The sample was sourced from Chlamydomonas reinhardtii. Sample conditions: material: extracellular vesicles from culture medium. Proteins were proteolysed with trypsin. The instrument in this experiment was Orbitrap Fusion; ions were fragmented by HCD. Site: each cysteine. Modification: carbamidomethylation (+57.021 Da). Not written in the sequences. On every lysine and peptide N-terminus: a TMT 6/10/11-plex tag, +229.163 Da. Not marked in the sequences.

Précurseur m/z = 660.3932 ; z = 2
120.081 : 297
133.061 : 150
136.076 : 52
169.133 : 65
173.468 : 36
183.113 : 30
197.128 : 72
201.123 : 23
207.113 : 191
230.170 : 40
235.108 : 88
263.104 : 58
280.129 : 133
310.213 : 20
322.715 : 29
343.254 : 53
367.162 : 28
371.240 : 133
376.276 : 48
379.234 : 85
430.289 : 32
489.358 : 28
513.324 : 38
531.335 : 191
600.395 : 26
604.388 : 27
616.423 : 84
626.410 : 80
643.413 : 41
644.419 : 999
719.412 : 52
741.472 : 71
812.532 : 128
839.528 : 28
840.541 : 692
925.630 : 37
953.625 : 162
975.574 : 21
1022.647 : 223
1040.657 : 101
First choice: ISTLPVISFN (confidence 0.99)
Monoisotopic mass: 1318.7699 Da
Mass error: +1.4 ppm
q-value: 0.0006
Observed mass: 1318.772 Da
Termini: one end was not made by the enzyme
Interpreted peaks: 644.419 (b4), 840.541 (b6), 120.081 (F immonium), 1022.647 (b8-H2O), 207.113 (internal-SF-CO), 531.335 (b3), 953.625 (b7), 133.061 (y1), 280.129 (y2), 1040.657 (b8), 235.108 (internal-SF), 616.423 (a4), 626.410 (b4-H2O), 197.128 (internal-PV), 741.472 (b5), 169.133 (internal-PV-CO), 263.104 (y2-NH3), 343.254 (b1), 230.170 (tag ion), 513.324 (b3-H2O), 925.630 (a7), 430.289 (b2), 183.113 (internal-IS-H2O), 367.162 (y3), 201.123 (internal-IS), 310.213 (internal-LPV)